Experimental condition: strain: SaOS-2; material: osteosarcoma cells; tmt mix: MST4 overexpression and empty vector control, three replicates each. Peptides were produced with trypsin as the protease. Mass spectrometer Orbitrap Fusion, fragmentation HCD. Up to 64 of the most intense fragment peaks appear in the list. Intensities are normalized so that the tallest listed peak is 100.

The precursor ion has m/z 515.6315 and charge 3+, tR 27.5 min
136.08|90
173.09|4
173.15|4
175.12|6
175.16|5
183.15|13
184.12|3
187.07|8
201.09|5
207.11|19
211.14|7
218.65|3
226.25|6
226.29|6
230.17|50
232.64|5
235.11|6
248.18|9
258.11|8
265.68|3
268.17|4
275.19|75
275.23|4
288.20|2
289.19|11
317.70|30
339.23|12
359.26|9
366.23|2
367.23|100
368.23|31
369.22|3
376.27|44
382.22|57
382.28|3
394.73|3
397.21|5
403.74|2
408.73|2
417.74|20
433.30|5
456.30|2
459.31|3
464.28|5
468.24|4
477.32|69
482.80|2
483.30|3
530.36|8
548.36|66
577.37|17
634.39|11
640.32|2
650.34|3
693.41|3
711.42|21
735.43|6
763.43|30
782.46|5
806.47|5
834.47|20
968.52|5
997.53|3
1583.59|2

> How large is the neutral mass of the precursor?
That works out to 1543.873 Da: (m/z − 1.00728) × 3.

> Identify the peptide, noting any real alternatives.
{"[+229.1629]-HPLGEAYATK[+229.1629]": 0.99}

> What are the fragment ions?
- y1, 376.27
- y2, 477.32
- y3, 548.36
- y4, 711.42
- y5, 782.46
- y7, 968.52
- b1, 367.23
- b1++, 184.12
- b2, 464.28
- b2++, 232.64
- b3, 577.37
- b3++, 289.19
- b4, 634.39
- b4++, 317.70
- b5, 763.43
- b5++, 382.22
- b6, 834.47
- b6++, 417.74
- b7, 997.53
- y2-H2O, 459.31
- y3-H2O++, 265.68
- y4-H2O, 693.41
- b6-H2O++, 408.73
- a1, 339.23
- a5, 735.43
- a6, 806.47
- internal AT, 173.09
- internal PL-CO, 183.15
- internal GE, 187.07
- internal EA, 201.09
- internal AY-CO, 207.11
- internal PL, 211.14
- internal AY, 235.11
- internal GEA, 258.11
- internal PLG, 268.17
- internal PLGE, 397.21
- internal PLGEA, 468.24
- imm(Y), 136.08
- intact tag, 230.17

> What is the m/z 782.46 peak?
m/z 782.46 represents y5, namely the last 5 residues (AYATK), charge 1+.

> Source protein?
Haloacid dehalogenase-like hydrolase domain-containing protein 3 (HDHD3, Q9BSH5), residues 23 to 32.